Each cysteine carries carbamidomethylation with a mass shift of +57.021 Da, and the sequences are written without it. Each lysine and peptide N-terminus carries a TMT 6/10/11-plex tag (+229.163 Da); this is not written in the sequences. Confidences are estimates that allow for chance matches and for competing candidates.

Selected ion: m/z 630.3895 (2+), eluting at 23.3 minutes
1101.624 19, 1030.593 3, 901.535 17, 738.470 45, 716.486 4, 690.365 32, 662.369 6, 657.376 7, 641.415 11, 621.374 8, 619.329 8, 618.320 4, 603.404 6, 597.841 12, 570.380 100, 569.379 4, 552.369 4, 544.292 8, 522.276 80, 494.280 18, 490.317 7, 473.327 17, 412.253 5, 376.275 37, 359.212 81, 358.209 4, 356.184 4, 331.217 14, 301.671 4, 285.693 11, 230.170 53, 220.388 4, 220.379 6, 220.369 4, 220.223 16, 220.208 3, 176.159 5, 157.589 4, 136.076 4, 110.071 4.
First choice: EGQIINK, firm, 99%
PTMs: only the fixed ones; Calculated mass: 1258.7651 Da; Error: -0.5 ppm; From protein: DNA-directed RNA polymerase subunit beta (rpoB, A0ABX6NLD5); Position in protein: 264-270; Protein's organism: Oceanidesulfovibrio marinus; Order not shown by the fragments: G2-Q3
Fragment annotation:
230.170	tag ion
331.217	a1
359.212	b1
376.275	y1
412.253	internal-GQII
490.317	y2
544.292	b3
603.404	y3
657.376	b4
716.486	y4
Probable second peptide in the scan: EYPAPPK, charge 2, m/z 630.37; its peaks: y2 473.327, b2 522.276, y3 570.380, b3 619.329, y4 641.415, b4 690.365, y5 738.470, y6 901.535

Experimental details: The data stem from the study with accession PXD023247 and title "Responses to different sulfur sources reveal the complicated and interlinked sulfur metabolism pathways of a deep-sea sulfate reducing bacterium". The sample was obtained from Oceanidesulfovibrio marinus. Experimental condition: run type: fraction series; strain: CS1; material: cells. Enzyme: trypsin. The spectra come from Q Exactive Plus, and fragmentation was by HCD.